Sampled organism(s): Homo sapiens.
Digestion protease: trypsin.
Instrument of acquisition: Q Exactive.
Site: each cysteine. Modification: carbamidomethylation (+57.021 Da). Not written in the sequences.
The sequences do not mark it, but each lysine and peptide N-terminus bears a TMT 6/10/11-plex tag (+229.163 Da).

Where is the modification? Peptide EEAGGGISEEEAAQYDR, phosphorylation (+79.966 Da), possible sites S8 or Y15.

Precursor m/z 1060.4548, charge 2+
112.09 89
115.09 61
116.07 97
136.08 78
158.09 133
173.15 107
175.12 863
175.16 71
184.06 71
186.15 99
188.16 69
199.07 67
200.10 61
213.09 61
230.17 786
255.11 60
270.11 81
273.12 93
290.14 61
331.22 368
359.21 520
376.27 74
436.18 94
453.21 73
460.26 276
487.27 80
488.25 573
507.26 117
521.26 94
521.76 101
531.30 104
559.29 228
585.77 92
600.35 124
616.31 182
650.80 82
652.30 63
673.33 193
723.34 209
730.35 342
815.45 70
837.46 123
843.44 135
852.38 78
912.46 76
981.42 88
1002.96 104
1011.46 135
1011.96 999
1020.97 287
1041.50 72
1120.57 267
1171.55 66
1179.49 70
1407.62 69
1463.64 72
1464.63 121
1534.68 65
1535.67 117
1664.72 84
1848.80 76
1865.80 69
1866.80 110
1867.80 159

The ions y6 at 723.34, y7 at 852.38 and y8 at 981.42 fit S8 and not Y15. The site is S8, and the peptide is written EEAGGGIS(ph)EEEAAQYDR.

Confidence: almost certain, 99%
Ion assignments: [(175.12, "y1"), (290.14, "y2"), (453.21, "y3"), (652.30, "y5"), (723.34, "y6"), (852.38, "y7"), (981.42, "y8"), (359.21, "b1"), (488.25, "b2"), (559.29, "b3"), (616.31, "b4"), (673.33, "b5"), (730.35, "b6"), (843.44, "b7"), (158.09, "y1-NH3"), (273.12, "y2-NH3"), (436.18, "y3-NH3"), (1179.49, "y10-H3PO4"), (1463.64, "y14-H3PO4"), (1534.68, "y15-H3PO4"), (912.46, "b8-H3PO4"), (1041.50, "b9-H3PO4"), (331.22, "a1"), (460.26, "a2"), (531.30, "a3"), (815.45, "a7"), (1011.46, "p-H3PO4 2+"), (200.10, "int AQ"), (112.09, "imm(R-NH3)"), (136.08, "imm(Y)"), (230.17, "whole tag"), (1464.63, "y14-H3PO4 isotope"), (1535.67, "y15-H3PO4 isotope")]